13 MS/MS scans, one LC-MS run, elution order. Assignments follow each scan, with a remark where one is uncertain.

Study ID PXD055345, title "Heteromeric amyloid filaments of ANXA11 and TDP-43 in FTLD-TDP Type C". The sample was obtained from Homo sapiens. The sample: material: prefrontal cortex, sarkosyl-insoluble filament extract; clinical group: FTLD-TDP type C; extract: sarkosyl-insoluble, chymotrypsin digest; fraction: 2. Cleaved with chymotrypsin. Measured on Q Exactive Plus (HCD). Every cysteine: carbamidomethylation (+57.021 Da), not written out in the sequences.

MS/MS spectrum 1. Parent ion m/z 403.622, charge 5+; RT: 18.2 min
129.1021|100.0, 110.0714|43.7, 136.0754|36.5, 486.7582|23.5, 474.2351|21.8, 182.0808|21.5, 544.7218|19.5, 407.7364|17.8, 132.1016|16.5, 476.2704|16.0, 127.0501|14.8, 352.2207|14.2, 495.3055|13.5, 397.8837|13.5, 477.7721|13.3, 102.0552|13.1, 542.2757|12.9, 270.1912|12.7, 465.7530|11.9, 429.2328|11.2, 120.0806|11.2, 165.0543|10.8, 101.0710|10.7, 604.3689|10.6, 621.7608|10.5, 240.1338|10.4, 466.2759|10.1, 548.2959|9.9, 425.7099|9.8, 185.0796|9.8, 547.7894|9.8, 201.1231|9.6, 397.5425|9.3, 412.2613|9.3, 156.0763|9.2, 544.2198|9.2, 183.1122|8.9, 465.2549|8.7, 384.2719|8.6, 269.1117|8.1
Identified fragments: {"y1+ +L": 132.10, "y4+ +SEK": 476.27, "y5+ +K": 604.37, "y6++ +V": 352.22, "y8++ +VE": 466.28, "b11++": 542.28, "y7-H2O++": 407.74, "imm Q": 101.07, "imm E": 102.06, "imm H": 110.07}
Peptide: GNIHHKPGGGQVEVKSEKL (90%)

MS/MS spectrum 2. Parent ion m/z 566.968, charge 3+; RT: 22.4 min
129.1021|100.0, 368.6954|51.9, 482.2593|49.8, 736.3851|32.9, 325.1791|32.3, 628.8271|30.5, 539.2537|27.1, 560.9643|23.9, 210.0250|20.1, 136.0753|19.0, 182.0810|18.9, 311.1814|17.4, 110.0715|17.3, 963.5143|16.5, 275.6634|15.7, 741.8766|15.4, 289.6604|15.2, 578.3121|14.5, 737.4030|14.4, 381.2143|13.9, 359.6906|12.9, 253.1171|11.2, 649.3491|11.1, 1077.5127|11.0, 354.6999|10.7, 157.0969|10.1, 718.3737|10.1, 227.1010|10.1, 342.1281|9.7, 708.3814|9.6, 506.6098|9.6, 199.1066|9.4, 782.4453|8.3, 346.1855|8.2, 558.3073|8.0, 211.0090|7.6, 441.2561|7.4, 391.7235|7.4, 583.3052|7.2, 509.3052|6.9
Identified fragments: {"y1+ +Y": 182.08, "y2+ +A": 253.12, "y3+ +K": 381.21, "y4+ +K": 509.31, "y8+": 963.51, "y8++": 482.26, "b2+ +GV": 157.10, "b4+ +QR": 441.26, "b5+ +H": 578.31, "b5++": 289.66, "b6+ +A": 649.35, "b6++": 325.18, "b7+ +S": 736.39, "b7++": 368.70, "b10+ +PED": 1077.51, "b10++": 539.25, "b7-H2O+": 718.37, "b7-H2O++": 359.69, "a2+": 129.10, "precursor-H2O+++": 560.96, "internal PE-CO": 199.11, "internal PE": 227.10, "internal PED": 342.13, "internal PEDIK": 583.31, "imm H": 110.07, "imm Y": 136.08}
Peptide: GVQRHASPEDIKKAY (99%)

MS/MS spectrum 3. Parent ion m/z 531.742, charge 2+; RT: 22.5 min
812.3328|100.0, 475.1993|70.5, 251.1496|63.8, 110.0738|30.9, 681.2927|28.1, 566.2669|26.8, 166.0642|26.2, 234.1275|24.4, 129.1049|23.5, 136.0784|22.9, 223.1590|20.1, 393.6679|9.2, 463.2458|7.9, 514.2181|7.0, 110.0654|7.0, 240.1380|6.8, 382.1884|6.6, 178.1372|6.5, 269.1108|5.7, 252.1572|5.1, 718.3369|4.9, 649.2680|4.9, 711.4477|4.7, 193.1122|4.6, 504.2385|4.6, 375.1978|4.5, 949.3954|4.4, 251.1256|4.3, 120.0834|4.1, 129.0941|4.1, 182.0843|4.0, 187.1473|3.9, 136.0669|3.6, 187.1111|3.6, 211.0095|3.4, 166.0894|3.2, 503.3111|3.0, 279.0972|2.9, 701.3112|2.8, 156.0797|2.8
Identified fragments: {"y5+": 566.27, "y6+ +D": 681.29, "y7+ +M": 812.33, "y8+ +H": 949.40, "y8++": 475.20, "b2+ +LH": 251.15, "b3+ +M": 382.19, "y2-NH3+": 279.10}
Peptide: LHMDGRGNY (99%)

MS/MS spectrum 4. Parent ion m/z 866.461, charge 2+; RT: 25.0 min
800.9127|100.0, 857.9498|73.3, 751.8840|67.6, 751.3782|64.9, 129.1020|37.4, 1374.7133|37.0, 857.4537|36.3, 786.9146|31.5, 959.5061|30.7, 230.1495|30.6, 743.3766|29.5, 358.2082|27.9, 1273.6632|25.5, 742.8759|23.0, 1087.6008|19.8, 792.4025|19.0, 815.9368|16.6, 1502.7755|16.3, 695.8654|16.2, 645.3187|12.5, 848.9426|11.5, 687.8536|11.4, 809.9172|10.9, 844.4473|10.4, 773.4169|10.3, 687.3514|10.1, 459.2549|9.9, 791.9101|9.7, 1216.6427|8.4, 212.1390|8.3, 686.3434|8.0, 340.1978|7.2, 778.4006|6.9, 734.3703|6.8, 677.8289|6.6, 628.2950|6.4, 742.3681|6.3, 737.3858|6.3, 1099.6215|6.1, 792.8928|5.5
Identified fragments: {"y8+": 959.51, "y9+ +K": 1087.60, "y10+ +E": 1216.64, "y11+ +G": 1273.66, "y12+ +T": 1374.71, "y12++": 687.85, "y13+ +Q": 1502.78, "y13++": 751.88, "y14++ +K": 815.94, "b2+ +TK": 230.15, "b3+ +Q": 358.21, "b4+ +T": 459.25, "b6+ +GE": 645.32, "b7+ +K": 773.42, "b10+ +GRI": 1099.62, "b12++ +CN": 687.35, "b13++ +Q": 751.38, "b14++ +V": 800.91, "y13-NH3++": 743.38, "b2-H2O+": 212.14, "b3-H2O+": 340.20, "b6-NH3+": 628.30, "b13-H2O++": 742.37, "b14-H2O++": 791.91, "b14-NH3++": 792.40, "precursor-H2O++": 857.45, "precursor-NH3++": 857.95}
Peptide: TKQTGEKGRICNQVL (99%)

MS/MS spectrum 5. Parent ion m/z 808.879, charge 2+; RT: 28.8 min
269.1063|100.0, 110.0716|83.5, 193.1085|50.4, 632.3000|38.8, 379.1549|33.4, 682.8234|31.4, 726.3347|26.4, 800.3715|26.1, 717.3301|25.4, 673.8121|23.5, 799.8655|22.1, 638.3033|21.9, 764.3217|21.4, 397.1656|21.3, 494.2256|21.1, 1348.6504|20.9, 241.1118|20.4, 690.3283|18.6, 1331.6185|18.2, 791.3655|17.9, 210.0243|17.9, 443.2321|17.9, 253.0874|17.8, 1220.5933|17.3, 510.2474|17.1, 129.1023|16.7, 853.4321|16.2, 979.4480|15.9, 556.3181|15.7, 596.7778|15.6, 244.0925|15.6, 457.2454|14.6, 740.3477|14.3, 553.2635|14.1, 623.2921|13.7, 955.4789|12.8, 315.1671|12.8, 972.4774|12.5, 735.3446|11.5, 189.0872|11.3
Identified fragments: {"y7+": 764.32, "y9+ +SK": 979.45, "y11+ +LQ": 1220.59, "y12+ +Q": 1348.65, "y13++ +M": 740.35, "b2+ +HM": 269.11, "b3+ +Q": 397.17, "b4+ +L": 510.25, "b5+ +Q": 638.30, "b7+ +SK": 853.43, "b9++ +HD": 553.26, "b10++ +S": 596.78, "b11++ +A": 632.30, "b12++ +T": 682.82, "b13++ +S": 726.33, "y5-H2O+": 494.23, "y12-NH3+": 1331.62, "b3-H2O+": 379.15, "b8-H2O+": 972.48, "b11-H2O++": 623.29, "b12-H2O++": 673.81, "b13-H2O++": 717.33, "a2+": 241.11, "precursor-H2O++": 799.87, "precursor-NH3++": 800.37, "internal TS": 189.09, "imm H": 110.07}
Peptide: HMQLQSKHDSATSF (99%)

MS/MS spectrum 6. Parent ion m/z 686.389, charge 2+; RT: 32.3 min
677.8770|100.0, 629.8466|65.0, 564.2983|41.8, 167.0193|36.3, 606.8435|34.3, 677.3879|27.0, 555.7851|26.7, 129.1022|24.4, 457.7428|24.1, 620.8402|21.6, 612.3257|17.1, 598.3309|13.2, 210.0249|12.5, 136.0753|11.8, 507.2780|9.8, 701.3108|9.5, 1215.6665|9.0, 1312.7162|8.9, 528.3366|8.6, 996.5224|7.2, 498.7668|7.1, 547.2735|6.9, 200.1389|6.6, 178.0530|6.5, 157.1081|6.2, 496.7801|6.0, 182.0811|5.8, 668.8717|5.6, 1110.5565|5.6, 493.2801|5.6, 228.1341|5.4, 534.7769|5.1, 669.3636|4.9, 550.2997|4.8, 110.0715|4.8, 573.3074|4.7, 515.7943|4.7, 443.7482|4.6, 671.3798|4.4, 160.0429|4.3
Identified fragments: {"y10+": 1215.67, "b4+": 528.34, "b7++ +EQE": 457.74, "b8++ +V": 507.28, "b9++ +N": 564.30, "b10++ +I": 620.84, "b8-NH3+": 996.52, "b8-NH3++": 498.77, "b9-NH3+": 1110.56, "b9-NH3++": 555.79, "b10-NH3++": 612.33, "precursor-H2O++": 677.39, "precursor-NH3++": 677.88, "internal NI-CO": 200.14, "internal NI": 228.13}
Peptide: RSKREQEVNIL (99%)

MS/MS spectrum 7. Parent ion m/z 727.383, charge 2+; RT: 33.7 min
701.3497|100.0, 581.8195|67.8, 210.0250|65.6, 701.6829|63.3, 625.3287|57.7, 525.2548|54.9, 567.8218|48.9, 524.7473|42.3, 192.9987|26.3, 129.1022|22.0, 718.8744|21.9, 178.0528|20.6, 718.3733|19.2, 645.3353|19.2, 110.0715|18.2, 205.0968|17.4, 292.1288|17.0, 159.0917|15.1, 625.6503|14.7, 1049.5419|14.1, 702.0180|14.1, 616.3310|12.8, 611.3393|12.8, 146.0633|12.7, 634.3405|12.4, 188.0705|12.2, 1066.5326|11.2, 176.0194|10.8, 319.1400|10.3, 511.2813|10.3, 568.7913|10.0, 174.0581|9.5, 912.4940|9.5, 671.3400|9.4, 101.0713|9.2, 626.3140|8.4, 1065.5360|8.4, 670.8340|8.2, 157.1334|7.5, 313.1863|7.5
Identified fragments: {"y1+ +W": 205.10, "y2+ +S": 292.13, "y11++": 670.83, "b3+ +LAQ": 313.19, "b8+": 912.49, "b9+ +H": 1049.54, "b10++ +L": 581.82, "b11++ +S": 625.33, "y10-H2O++": 626.31, "b11-H2O++": 616.33, "a2+": 157.13, "precursor-H2O++": 718.37, "precursor-NH3++": 718.87, "imm Q": 101.07, "imm H": 110.07, "imm W": 159.09, "y11++ 13C": 671.34}
Peptide: LAQEKRGEHLSW (99%)

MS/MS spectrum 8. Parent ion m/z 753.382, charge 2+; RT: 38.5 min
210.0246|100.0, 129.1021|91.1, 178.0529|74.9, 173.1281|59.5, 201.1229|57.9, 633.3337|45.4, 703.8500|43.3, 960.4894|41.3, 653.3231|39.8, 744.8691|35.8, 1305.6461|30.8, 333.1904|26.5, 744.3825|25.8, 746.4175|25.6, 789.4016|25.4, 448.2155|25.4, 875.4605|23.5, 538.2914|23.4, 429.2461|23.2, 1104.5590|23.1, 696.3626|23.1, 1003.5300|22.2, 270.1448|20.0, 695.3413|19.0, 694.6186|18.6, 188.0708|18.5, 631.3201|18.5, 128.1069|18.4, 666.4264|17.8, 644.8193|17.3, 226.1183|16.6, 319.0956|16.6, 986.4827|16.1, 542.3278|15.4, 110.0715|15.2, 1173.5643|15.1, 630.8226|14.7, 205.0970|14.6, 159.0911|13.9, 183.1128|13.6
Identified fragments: {"y1+ +W": 205.10, "y2+ +K": 333.19, "y3+ +D": 448.22, "y5+ +GK": 633.33, "y6+ +L": 746.42, "y7+ +E": 875.46, "y8+ +Q": 1003.53, "y9+ +T": 1104.56, "y11+ +SN": 1305.65, "y11++": 653.32, "y12++ +T": 703.85, "b2+ +VT": 201.12, "b11+": 1173.56, "y8-NH3+": 986.48, "y11-NH3++": 644.82, "y12-NH3++": 695.34, "b2-H2O+": 183.11, "b3-H2O+": 270.14, "a2+": 173.13, "precursor-H2O++": 744.38, "precursor-NH3++": 744.87, "internal GKDK": 429.25, "imm W": 159.09}
Peptide: VTSNTQELGKDKW (99%)

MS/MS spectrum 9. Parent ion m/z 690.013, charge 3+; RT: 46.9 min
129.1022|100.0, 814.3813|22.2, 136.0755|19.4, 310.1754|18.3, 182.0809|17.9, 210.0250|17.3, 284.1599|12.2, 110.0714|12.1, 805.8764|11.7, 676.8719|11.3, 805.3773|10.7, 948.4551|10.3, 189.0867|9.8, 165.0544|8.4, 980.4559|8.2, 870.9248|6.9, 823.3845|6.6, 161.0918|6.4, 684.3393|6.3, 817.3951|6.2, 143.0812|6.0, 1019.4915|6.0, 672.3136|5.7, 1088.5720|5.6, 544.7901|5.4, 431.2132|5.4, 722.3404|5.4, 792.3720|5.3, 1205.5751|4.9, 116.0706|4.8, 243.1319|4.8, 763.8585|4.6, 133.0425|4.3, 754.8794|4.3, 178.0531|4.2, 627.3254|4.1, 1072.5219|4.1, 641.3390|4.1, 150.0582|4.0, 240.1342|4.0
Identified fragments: {"y1+ +Y": 182.08, "y2+ +K": 310.18, "y10+": 1088.57, "y10++": 544.79, "b2+ +ST": 189.09, "b4+ +LE": 431.21, "b7+ +EKE": 817.40, "b8+ +Y": 980.46, "b11+ +PGA": 1205.58, "b13++ +HT": 722.34, "b15++ +TT": 823.38, "b3-H2O+": 284.16, "b14-H2O++": 763.86, "b15-H2O++": 814.38, "b16-H2O++": 870.92, "a2+": 161.09, "precursor-NH3+++": 684.34, "internal LE": 243.13, "imm H": 110.07, "imm Y": 136.08}
Peptide: STLEEKEYPGAHTTTIKY (99%)

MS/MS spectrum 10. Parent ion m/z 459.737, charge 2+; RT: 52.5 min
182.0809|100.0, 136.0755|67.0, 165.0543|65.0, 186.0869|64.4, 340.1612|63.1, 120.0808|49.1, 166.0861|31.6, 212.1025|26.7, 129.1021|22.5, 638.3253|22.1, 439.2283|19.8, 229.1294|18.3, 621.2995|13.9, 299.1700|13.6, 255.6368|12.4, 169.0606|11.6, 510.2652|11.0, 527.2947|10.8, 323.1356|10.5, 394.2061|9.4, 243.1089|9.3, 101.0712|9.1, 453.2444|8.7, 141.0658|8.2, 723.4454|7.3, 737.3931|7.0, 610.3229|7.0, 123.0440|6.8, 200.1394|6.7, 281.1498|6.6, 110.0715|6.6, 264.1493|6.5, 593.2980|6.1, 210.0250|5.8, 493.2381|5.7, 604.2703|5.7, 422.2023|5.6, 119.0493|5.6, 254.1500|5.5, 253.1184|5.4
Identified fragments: {"y1+ +Y": 182.08, "y2+ +V": 281.15, "b2+ +AN": 186.09, "b3+ +L": 299.17, "b5+ +PN": 510.27, "b6+ +Q": 638.33, "b7+ +V": 737.39, "b2-NH3+": 169.06, "b5-NH3+": 493.24, "b6-NH3+": 621.30, "internal PN": 212.10, "internal NQ": 243.11, "internal PNQ": 340.16, "internal NLPN": 439.23, "internal LPNQ": 453.24, "imm Q": 101.07, "imm Y": 136.08}
Peptide: ANLPNQVY (99%)

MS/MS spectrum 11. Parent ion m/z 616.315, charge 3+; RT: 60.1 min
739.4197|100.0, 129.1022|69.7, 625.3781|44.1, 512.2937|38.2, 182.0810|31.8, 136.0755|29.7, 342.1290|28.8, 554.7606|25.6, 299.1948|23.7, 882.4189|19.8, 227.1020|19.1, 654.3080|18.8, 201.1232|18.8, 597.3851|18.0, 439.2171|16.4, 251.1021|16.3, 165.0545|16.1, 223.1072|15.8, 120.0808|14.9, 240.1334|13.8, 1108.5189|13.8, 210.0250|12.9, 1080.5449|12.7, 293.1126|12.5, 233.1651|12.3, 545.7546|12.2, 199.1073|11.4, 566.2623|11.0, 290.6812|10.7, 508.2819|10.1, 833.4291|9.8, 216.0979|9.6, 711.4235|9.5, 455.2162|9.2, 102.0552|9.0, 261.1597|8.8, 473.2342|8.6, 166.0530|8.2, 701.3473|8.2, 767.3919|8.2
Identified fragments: {"y1+ +Y": 182.08, "y3+ +KE": 439.22, "y5+ +SQ": 654.31, "y6+ +L": 767.39, "y7+ +D": 882.42, "y9+ +PE": 1108.52, "y9++": 554.76, "b5+": 512.29, "b6+ +I": 625.38, "b7+ +N": 739.42, "b10+ +PED": 1080.54, "b15++": 833.43, "y2-H2O+": 293.11, "y9-H2O++": 545.75, "a6+": 597.39, "a7+": 711.42, "internal PE-CO": 199.11, "internal LS": 201.12, "internal SQ": 216.10, "internal PE": 227.10, "internal PED": 342.13, "internal PEDL": 455.22, "internal SQKE": 473.23, "imm E": 102.06, "imm Y": 136.08}
Peptide: LRANGINPEDLSQKEY (99%)

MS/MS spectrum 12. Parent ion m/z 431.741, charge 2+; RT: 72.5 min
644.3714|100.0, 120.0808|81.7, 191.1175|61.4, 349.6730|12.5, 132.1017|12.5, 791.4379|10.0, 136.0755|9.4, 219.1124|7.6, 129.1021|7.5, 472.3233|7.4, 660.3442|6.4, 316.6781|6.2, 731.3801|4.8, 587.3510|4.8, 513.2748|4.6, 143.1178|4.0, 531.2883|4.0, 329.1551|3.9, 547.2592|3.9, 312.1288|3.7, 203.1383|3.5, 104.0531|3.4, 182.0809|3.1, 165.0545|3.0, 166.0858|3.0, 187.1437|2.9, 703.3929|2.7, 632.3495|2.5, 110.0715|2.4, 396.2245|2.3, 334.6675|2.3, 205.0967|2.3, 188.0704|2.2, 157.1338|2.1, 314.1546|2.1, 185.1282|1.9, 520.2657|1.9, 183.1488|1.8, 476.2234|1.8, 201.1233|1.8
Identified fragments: {"y1+ +L": 132.10, "y2+ +A": 203.14, "y4+ +RI": 472.32, "y5+ +D": 587.35, "y6+ +G": 644.37, "y7+ +F": 791.44, "y7++": 396.22, "b2+ +AF": 219.11, "b5+ +GDR": 547.26, "b6+ +I": 660.34, "b7+ +A": 731.38, "y2-H2O+": 185.13, "a2+": 191.12, "a6+": 632.35, "internal FG": 205.10, "internal GDR": 329.16, "internal FGDR": 476.22, "imm F": 120.08}
Peptide: AFGDRIAL (99%)

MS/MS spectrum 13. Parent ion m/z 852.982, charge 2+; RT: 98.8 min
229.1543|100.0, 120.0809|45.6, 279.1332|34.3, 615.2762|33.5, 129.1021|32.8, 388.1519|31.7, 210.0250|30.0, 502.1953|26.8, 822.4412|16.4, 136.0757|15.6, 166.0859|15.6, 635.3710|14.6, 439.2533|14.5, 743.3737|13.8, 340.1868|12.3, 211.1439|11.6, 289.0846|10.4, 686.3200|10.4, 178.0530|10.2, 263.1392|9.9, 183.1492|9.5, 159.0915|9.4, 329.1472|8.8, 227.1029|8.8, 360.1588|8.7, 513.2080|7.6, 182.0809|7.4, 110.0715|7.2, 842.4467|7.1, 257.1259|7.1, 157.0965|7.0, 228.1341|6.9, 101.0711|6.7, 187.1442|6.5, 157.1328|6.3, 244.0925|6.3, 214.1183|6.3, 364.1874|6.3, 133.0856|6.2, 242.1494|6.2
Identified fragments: {"y2+ +PL": 229.15, "b7+": 743.37, "b8+ +V": 842.45, "y2-H2O+": 211.14, "y4-H2O+": 439.25, "internal PIE": 340.19}
Peptide: GCLLAEVVPVPIEVPL (60%)